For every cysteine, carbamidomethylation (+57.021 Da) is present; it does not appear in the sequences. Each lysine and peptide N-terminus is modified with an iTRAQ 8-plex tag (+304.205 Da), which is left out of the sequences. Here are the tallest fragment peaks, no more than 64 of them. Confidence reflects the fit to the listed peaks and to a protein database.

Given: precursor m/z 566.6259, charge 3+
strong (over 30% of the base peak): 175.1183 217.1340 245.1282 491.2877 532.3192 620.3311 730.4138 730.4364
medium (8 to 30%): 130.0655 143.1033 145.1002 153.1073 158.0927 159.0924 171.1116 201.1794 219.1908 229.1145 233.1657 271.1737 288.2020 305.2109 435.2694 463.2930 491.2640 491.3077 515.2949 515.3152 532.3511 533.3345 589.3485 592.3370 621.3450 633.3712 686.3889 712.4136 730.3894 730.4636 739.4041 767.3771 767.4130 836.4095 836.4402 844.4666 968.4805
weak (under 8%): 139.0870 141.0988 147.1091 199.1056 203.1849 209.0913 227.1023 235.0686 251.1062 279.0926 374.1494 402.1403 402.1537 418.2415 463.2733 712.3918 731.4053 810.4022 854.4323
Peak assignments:
* 175.1183 = y1 +R
* 288.2020 = y2 +I
* 435.2694 = y3 +F
* 532.3192 = y4 +P
* 633.3712 = y5 +T
* 730.4138 = y6 +P
* 844.4666 = y7 +N
* 491.2877 = b1 +W
* 620.3311 = b2 +E
* 767.4130 = b3 +F
* 854.4323 = b4 +S
* 968.4805 = b5 +N
* 158.0927 = y1-NH3
* 271.1737 = y2-NH3
* 418.2415 = y3-NH3
* 515.2949 = y4-NH3
* 712.4136 = y6-H2O
* 836.4095 = b4-H2O
* 463.2930 = a1
* 592.3370 = a2
* 739.4041 = a3
* 171.1116 = internal PT-CO
* 199.1056 = internal PT
* 217.1340 = internal PF-CO
* 245.1282 = internal PF
* 159.0924 = imm(W)
* 305.2109 = tag ion
* 621.3450 = b2+i
* 731.4053 = y6+i
Candidate sequences:
- WEFSNPTPFIR [99%]
PTMs: only the fixed ones
Elemental formula: C74[13C]7H116N19[15N]O20
Theoretical neutral mass: 1696.8880 Da
Precursor mass error: -18.9 ppm
Explained intensity: 64%
Cleavages seen: 10 of 10
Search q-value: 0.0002
Neutral mass: 1696.856 Da

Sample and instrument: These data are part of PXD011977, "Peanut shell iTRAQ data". In terms of species, the sample is from Arachis hypogaea. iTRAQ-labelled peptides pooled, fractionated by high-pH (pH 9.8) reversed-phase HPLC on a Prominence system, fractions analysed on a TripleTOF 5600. Sample conditions: run type: fraction series; material: shell; extract: high-pH reversed-phase peptide fraction; itraq channels: mixed treatment conditions. Protein cleavage by trypsin. The experiment used TripleTOF 5600 as its mass spectrometer.